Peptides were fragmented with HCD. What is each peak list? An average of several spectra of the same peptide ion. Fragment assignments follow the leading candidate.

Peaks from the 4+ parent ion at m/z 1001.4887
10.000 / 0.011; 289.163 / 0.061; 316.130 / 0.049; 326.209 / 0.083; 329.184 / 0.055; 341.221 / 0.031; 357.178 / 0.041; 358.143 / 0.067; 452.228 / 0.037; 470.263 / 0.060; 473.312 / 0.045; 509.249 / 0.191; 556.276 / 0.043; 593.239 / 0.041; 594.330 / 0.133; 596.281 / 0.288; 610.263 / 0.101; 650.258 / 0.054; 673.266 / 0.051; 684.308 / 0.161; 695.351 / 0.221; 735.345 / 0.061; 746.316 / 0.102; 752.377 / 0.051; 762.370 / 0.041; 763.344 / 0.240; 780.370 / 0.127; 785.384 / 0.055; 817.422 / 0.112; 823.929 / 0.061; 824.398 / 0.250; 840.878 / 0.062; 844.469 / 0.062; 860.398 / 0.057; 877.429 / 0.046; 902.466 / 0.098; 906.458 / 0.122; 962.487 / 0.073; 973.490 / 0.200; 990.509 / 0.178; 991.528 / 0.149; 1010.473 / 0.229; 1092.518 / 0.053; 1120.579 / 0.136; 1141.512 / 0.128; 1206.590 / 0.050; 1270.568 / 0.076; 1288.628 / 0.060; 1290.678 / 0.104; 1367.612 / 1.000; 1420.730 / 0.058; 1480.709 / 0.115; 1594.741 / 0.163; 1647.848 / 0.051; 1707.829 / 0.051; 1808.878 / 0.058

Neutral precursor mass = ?
M = (m/z − 1.00728) × 4 = 4001.926 Da.

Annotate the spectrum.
[(289.163, "y2"), (316.130, "b3-NH3"), (329.184, "int(TLN)"), (341.221, "int(LNL)"), (358.143, "int(PEM)"), (452.228, "y3"), (509.249, "y4"), (593.239, "b5-NH3"), (596.281, "y5"), (610.263, "b5"), (650.258, "b6-NH3"), (673.266, "int(PEMWE)"), (684.308, "y11^2"), (695.351, "y6"), (752.377, "a7"), (762.370, "b7-H2O"), (763.344, "b7-NH3"), (780.370, "b7"), (824.398, "y7"), (860.398, "b8-NH3"), (877.429, "b8"), (973.490, "b9-NH3"), (990.509, "b9"), (991.528, "b9 isotope"), (1010.473, "y8"), (1141.512, "y9"), (1270.568, "y10"), (1367.612, "y11"), (1480.709, "y12"), (1594.741, "y13"), (1707.829, "y14"), (1808.878, "y15")]

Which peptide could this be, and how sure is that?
{"AFNNYGLPIPTATGGATQSGYLTLNLPEMWEVSGYNR": 0.99}